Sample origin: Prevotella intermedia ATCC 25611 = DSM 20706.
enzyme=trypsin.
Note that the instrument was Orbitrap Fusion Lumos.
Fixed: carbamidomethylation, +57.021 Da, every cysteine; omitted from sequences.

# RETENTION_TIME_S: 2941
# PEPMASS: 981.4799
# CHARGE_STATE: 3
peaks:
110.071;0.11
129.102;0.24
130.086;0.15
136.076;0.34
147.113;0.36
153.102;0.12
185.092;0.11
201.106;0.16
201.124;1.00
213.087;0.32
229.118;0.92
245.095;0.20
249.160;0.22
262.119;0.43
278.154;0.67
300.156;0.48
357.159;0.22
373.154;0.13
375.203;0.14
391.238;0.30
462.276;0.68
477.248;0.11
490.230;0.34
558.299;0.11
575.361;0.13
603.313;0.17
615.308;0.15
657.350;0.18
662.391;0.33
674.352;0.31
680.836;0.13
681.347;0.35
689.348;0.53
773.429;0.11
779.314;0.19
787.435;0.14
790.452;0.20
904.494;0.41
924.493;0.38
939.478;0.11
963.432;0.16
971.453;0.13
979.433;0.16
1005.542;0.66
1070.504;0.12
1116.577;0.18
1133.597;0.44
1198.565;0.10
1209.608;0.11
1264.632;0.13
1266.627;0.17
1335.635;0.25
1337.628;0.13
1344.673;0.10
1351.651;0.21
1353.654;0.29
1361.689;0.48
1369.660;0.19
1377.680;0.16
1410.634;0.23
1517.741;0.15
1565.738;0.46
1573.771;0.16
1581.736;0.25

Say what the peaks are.
147.113,y1 +K
278.154,y2 +M
391.238,y3 +I
462.276,y4 +A
575.361,y5 +I
662.391,y6 +S
790.452,y7 +Q
904.494,y8 +N
1005.542,y9 +T
1133.597,y10 +Q
1264.632,y11 +M
1361.689,y12 +P
681.347,y12 2+
1573.771,y14 +PD
229.118,b2 +DL
300.156,b3 +A
490.230,b4 +W[Trp->Kynurenin]
603.313,b5 +I
674.352,b6 +A
787.435,b7 +L
924.493,b8 +H
1369.660,b13
1581.736,b15 +PD
129.102,y1-H2O
130.086,y1-NH3
773.429,y7-NH3
1116.577,y10-NH3
558.299,y10-H2O 2+
1344.673,y12-NH3
1351.651,b13-H2O
1517.741,b15-CH4SO
201.124,a2
185.092,int. SP
213.087,int. PD
245.095,int. PM[Oxidation]
262.119,int. AW[Trp->Kynurenin]
357.159,int. PMQ
375.203,int. LAW[Trp->Kynurenin]
110.071,Imm-H

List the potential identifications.
DLAW[Trp->Kynurenin]IALHGPM[Oxidation]GSPDPMQTNQSIAIMK (0.85)